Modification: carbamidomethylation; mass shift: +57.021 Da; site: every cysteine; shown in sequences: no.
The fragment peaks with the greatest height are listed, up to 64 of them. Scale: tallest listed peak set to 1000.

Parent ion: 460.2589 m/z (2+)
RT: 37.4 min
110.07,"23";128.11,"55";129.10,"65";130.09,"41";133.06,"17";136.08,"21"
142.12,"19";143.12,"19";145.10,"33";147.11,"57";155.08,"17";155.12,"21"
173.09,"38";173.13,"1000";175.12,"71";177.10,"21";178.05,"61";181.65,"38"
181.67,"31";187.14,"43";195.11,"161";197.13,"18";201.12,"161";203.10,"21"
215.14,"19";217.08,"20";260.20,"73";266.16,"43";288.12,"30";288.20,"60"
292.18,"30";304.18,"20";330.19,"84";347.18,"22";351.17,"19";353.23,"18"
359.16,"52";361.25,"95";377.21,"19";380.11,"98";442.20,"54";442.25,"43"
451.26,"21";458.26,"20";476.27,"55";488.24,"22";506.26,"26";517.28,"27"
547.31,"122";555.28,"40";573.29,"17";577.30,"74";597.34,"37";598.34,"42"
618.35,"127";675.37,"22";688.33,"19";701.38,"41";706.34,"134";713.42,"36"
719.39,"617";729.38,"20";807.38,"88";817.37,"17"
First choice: TVTAADTLK [99%]
Mods: none | Error: +1.1 ppm | Cleavages seen: 7 of 8 | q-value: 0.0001 | Protein's organism: Mycobacterium tuberculosis
Fragment ions: y1-18 129.10 | y1-17 130.09 | internal-TA-28 145.10 | y1 147.11 | internal-TA-18 155.08 | internal-TA 173.09 | a2 173.13 | internal-TL-28 187.14 | internal-TL-18 197.13 | b2 201.12 | internal-TL 215.14 | internal-DT 217.08 | y2 260.20 | internal-ADT 288.12 | internal-TAAD 359.16 | y3 361.25 | precursor-18(2+) 451.26 | y4-18 458.26 | y4 476.27 | y5 547.31 | y6 618.35 | y7-18 701.38 | y7 719.39

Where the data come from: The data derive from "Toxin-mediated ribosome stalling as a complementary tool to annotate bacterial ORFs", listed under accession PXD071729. The biological source of the sample is Mycobacterium tuberculosis H37Rv. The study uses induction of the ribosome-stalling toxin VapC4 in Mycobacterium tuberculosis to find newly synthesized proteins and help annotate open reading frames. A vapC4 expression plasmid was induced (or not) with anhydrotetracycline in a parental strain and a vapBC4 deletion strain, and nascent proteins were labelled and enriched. Protein digestion was performed with trypsin. MS instrument: Orbitrap Eclipse.